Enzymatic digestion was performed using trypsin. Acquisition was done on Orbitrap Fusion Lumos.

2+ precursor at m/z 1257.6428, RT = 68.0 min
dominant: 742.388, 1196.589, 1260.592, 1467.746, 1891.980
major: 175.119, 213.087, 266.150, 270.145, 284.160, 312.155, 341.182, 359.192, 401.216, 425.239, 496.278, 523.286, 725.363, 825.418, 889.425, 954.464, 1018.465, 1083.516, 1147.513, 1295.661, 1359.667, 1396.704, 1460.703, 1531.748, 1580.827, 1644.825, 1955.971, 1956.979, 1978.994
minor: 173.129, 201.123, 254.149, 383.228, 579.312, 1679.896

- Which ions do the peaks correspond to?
  - 173.129: a2
- 175.119: y1
- 201.123: b2
- 213.087: internal PD
- 284.160: b3-H2O
- 312.155: internal PDV
- 359.192: internal STVA
- 383.228: b4-H2O
- 401.216: y3
- 425.239: internal PDVL
- 496.278: internal PDVLA
- 725.363: y6-NH3
- 742.388: y6
- 889.425: y7
- 954.464: y8-CH4SO
- 1018.465: y8
- 1083.516: y9-CH4SO
- 1147.513: y9
- 1196.589: y10-CH4SO
- 1260.592: y10
- 1295.661: y11-CH4SO
- 1359.667: y11
- 1396.704: y12-CH4SO
- 1460.703: y12
- 1467.746: y13-CH4SO
- 1531.748: y13
- 1580.827: y14-CH4SO
- 1644.825: y14
- 1679.896: y15-CH4SO
- 1891.980: y17-CH4SO
- 1955.971: y17
- 1956.979: y17 13C

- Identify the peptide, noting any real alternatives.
  LSTVASPDVLATVLEEM(ox)PPFPER
ID confidence: 99%

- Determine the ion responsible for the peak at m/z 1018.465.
  At m/z 1018.465: y8, corresponding to the last 8 residues (EMPPFPER), charge 1+.

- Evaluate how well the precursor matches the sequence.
  The mass error is -0.5 ppm, as the calculated m/z is 1257.6434.